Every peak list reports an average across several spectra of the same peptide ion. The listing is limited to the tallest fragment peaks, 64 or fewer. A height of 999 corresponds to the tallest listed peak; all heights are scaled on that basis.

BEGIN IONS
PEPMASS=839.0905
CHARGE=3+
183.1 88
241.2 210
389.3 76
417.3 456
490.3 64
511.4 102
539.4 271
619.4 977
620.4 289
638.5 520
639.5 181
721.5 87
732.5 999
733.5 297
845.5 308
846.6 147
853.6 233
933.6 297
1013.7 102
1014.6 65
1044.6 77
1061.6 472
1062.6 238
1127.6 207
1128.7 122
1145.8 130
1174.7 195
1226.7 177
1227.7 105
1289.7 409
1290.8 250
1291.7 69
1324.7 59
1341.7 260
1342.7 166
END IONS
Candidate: TRPLAVTNC(cam)NVDLESLLSDQNR, probability 0.99
Mods: carbamidomethylation on C9; Elemental formula: C103H175N33O38S; Calculated mass: 2514.2496 Da; Order not fixed by the main ion series: T1-A5, T7-N8, E14-S15, S18-D19, Q20-R22
Explained peaks:
- y3, 417.3
- y5, 619.4
- y6, 732.5
- y7, 845.5
- y9, 1061.6
- y10, 1174.7
- y11, 1289.7
- b5, 539.4
- b6, 638.5
- b8, 853.6
- b9, 1013.7
- b10, 1127.6
- b11, 1226.7
- b12, 1341.7
- y9-NH3, 1044.6
- b2-NH3, 241.2
- b7-H2O, 721.5
- b12-NH3, 1324.7
- a5, 511.4
- y5 iso1, 620.4
- b6 iso1, 639.5
- y6 iso1, 733.5
- y7 iso1, 846.6
- b9 iso1, 1014.6
- y9 iso1, 1062.6
- b10 iso1, 1128.7
- b11 iso1, 1227.7
- y11 iso1, 1290.8
- b12 iso1, 1342.7

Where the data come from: Organism: Zea mays. The fragmentation method was HCD. Fragments were measured at unit resolution, so match them within 0.5 m/z.